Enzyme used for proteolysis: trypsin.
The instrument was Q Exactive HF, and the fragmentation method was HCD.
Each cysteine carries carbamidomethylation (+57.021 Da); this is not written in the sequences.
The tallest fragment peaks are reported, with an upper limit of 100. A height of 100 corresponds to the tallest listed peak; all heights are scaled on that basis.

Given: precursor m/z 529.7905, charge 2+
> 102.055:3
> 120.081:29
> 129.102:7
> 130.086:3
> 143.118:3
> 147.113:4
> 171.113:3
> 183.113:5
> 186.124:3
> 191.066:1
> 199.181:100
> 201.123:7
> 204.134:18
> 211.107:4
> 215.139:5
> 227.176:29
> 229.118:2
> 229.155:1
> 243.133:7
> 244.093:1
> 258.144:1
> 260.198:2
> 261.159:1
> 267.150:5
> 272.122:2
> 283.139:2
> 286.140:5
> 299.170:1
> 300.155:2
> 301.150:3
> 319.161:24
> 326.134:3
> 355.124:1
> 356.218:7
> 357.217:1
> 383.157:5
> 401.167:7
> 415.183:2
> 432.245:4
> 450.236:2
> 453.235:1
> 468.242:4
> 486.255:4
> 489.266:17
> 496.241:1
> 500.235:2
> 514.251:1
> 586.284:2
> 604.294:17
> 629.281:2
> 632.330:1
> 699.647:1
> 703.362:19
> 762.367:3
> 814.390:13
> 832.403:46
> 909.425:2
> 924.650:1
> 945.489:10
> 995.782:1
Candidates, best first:
1. IIEVDGIDGK: almost certain
Elemental formula: C46H79N11O17; Calculated mass: 1057.5655 Da; Mass error: +0.9 ppm; Intensity explained: 81%; Cleavages seen: 9 of 9
Assignments: 147.113 (y1+), 204.134 (y2+), 319.161 (y3+), 432.245 (y4+), 489.266 (y5+), 604.294 (y6+), 703.362 (y7+), 832.403 (y8+), 945.489 (y9+), 227.176 (b2+), 356.218 (b3+), 129.102 (y1-H2O+), 130.086 (y1-NH3+), 186.124 (y2-H2O+), 301.150 (y3-H2O+), 586.284 (y6-H2O+), 814.390 (y8-H2O+), 199.181 (a2+), 143.118 (int. GI-CO), 171.113 (int. GI), 201.123 (int. EV-CO), 211.107 (int. EV-H2O), 215.139 (int. IE-CO), 229.118 (int. EV), 243.133 (int. IE), 272.122 (int. VDG), 286.140 (int. DGI), 401.167 (int. EVDG), 102.055 (imm. E)